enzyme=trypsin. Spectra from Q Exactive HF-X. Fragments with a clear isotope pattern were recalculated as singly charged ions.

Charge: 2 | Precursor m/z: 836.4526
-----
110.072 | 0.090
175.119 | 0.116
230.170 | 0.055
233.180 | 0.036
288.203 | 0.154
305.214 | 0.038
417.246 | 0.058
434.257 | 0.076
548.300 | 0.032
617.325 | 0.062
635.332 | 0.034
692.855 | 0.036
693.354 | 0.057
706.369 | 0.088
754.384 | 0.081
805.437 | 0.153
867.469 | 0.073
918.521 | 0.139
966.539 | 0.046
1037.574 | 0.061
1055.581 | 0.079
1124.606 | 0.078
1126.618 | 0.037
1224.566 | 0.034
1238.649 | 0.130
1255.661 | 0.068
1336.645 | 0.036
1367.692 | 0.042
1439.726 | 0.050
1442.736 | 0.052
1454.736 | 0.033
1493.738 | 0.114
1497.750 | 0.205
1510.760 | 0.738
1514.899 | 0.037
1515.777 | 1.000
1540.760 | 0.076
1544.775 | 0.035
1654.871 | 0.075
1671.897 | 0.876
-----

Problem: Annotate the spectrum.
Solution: 110.07 H immonium, 175.12 y1, 288.20 y2, 305.21 whole tag, 417.25 y3, 434.26 b1, 548.30 b2, 617.33 y5, 635.33 b3, 692.86 b10++, 693.35 b10++ isotope, 706.37 b4, 754.38 y6, 805.44 b5, 867.47 y7, 918.52 b6, 966.54 y8, 1037.57 y9, 1055.58 b7, 1124.61 y10, 1126.62 b8, 1238.65 y11, 1255.66 b9, 1671.90 precursor

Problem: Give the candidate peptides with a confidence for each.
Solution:
#1 (tmtpro)-ENSAVLHAEELR (prob. 99%)

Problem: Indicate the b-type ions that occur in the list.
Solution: b1, b2, b3, b4, b5, b6, b7, b8, b9 and b10.

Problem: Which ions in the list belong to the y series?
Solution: y1, y2, y3, y5, y6, y7, y8, y9, y10 and y11.